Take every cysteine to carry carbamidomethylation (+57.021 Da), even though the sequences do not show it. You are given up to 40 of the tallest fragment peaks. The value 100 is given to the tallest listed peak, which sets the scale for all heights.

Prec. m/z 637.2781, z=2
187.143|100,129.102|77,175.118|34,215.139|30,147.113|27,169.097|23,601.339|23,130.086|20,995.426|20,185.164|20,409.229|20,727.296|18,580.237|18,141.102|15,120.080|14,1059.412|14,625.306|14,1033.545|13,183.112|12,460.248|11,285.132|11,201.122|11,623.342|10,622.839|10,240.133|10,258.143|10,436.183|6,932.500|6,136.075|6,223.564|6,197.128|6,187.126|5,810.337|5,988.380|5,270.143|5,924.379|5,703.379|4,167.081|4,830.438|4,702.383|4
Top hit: TIANM(ox)FGSCEK
Chance of being right: 0.99
Modified residues: oxidation on M5 | Chemical formula: C52H84N14O19S2 | Calculated monoisotopic mass: 1272.5479 Da | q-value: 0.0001 | Taxon: Mus musculus | Measured neutral mass: 1272.542 Da | Residues whose order the peaks leave open: T1-I2, N4-M5, G7-S8, C9-E10
Labelled peaks: [(187.143, "a2"), (129.102, "y1-H2O"), (215.139, "b2"), (147.113, "y1"), (130.086, "y1-NH3"), (727.296, "y6"), (580.237, "y5"), (120.080, "imm F"), (1059.412, "y9"), (258.143, "y2-H2O"), (436.183, "y3"), (197.128, "b2-H2O"), (810.337, "y7-CH4SO"), (988.380, "y8"), (924.379, "y8-CH4SO")]

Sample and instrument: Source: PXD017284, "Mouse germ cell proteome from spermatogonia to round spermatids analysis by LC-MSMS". This sample is of Mus musculus origin. Conditions of this sample: material: male germ cells; fraction: fraction 3. The protease used was trypsin. Fragmentation by HCD; spectra measured on Q Exactive HF.